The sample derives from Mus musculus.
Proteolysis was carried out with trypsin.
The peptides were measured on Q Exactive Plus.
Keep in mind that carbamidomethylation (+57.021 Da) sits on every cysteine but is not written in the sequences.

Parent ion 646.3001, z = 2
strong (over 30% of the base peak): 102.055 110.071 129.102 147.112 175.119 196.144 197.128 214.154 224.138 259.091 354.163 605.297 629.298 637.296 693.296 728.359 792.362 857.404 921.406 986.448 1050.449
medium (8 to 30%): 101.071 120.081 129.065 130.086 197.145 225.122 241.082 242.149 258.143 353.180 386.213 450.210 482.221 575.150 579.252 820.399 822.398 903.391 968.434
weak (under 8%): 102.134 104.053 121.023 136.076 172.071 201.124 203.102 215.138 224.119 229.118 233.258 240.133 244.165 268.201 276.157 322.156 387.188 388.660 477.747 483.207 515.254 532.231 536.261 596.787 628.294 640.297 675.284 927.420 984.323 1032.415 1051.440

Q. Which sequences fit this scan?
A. QIEEVNEQM(ox)R, probability 0.99

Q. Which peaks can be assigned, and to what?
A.
| m/z | ion |
|---|---|
| 214.154 | a2 |
| 986.448 | y8-CH4SO |
| 693.296 | y5 |
| 1050.449 | y8 |
| 629.298 | y5-CH4SO |
| 102.055 | imm. E |
| 637.296 | precursor-H2O(2+) |
| 792.362 | y6 |
| 175.119 | y1 |
| 224.138 | b2-H2O |
| 857.404 | y7-CH4SO |
| 354.163 | b3-NH3 |
| 921.406 | y7 |
| 225.122 | b2-NH3 |
| 101.071 | a1 |
| 353.180 | b3-H2O |
| 450.210 | y3 |
| 242.149 | b2 |
| 386.213 | y3-CH4SO |
| 579.252 | y4 |
| 482.221 | b4-H2O |
| 903.391 | y7-H2O |
| 675.284 | y5-H2O |
| 322.156 | y2 |
| 483.207 | b4-NH3 |
| 515.254 | y4-CH4SO |
| 104.053 | imm. M |

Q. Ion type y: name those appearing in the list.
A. y1, y2, y3, y4, y5, y6, y7 and y8.

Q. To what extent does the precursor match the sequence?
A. The error is -1.4 ppm relative to the theoretical m/z of 646.3010.

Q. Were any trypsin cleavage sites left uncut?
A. It has none.